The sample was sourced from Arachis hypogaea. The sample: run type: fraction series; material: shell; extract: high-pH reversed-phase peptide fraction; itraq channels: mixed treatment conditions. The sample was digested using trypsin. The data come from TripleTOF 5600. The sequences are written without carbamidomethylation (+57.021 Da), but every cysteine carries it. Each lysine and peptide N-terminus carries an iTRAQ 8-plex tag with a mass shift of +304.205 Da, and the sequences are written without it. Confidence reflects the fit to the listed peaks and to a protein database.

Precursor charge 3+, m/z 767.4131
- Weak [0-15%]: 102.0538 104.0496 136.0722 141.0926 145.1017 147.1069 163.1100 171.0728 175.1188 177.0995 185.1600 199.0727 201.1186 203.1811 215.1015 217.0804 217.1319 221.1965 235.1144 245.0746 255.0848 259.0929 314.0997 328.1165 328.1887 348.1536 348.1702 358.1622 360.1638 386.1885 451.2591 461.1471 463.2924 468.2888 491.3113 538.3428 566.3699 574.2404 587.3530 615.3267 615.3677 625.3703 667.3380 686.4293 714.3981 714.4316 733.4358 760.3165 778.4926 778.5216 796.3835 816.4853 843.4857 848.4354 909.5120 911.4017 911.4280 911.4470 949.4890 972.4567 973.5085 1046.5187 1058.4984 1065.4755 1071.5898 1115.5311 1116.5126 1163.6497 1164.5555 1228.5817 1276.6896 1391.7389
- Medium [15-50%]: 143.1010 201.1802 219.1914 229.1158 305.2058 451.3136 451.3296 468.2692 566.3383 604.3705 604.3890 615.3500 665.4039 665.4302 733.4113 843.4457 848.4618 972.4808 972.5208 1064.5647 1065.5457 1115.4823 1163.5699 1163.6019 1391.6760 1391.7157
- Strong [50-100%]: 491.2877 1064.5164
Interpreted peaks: 451.3136 -> y(1); 566.3383 -> y(2); 665.4039 -> y(3); 778.4926 -> y(4); 909.5120 -> y(5); 491.2877 -> b(1); 604.3705 -> b(2); 733.4113 -> b(3); 848.4354 -> b(4); 949.4890 -> b(5); 1064.5164 -> b(6); 1163.6019 -> b(7); 1391.7157 -> b(9); 1046.5187 -> b(6)-H2O; 463.2924 -> a(1); 461.1471 -> internal EDTD; 102.0538 -> immonium E; 104.0496 -> immonium M
Call: WIEDTDVLDMIVDK
Conf.: very high, 99%
Lower-ranked matches: none found
Elemental formula: C89[13C]14H166N22[15N]2O32S
Share of listed intensity explained: 33%
Cleavages seen: 12 of 13
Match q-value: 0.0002
Probably mixed in: YFVEEVIGFDETDLYR (3+), giving 175.1188 -> y(1); 451.2591 -> y(3); 667.3380 -> y(5); 843.4457 -> b(4); 911.4017 -> y(7); 1228.5817 -> y(10)